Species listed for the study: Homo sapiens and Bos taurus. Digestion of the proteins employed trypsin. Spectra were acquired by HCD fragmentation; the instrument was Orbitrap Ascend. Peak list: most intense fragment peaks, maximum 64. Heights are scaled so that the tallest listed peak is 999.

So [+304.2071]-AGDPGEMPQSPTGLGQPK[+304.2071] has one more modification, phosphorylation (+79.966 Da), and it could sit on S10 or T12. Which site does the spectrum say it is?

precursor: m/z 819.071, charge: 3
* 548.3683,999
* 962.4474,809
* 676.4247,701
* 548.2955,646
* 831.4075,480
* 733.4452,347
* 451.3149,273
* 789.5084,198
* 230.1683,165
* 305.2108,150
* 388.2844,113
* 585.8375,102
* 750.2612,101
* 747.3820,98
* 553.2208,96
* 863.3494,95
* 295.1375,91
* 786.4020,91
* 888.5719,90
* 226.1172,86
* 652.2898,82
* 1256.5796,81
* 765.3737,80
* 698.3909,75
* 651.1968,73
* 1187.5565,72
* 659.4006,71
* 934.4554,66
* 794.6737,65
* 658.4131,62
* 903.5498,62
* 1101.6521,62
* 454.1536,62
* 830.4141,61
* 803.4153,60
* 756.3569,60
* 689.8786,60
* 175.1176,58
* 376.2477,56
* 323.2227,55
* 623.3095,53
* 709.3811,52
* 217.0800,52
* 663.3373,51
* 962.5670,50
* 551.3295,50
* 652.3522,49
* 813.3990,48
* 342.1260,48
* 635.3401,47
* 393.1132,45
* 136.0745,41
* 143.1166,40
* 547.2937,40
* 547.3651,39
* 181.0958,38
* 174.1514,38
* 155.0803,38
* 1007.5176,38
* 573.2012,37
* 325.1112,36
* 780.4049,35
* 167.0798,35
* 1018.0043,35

Modification site S10, peptide [+304.2071]-AGDPGEMPQS[+79.9663]PTGLGQPK[+304.2071]. The evidence from y8++ at 551.3295 and y8+ at 1101.6521 fits S10 and not T12.

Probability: 99%
Fragment annotation:
155.0803 PG internal
226.1172 PQ internal
305.2108 intact tag
376.2477 b1+
393.1132 PQS[+79.9663] internal
451.3149 y1+
548.2955 b3+
548.3683 y2+
551.3295 y8++
585.8375 y9-H3PO4++
658.4131 y3-H2O+
659.4006 y3-NH3+
676.4247 y3+
698.3909 y11-H3PO4++
733.4452 y4+
747.3820 y11++
803.4153 a6+
813.3990 precursor-NH3+++
831.4075 b6+
903.5498 y6+
934.4554 a7+
962.4474 b7+
1101.6521 y8+
1187.5565 b9+
1256.5796 b10-H3PO4+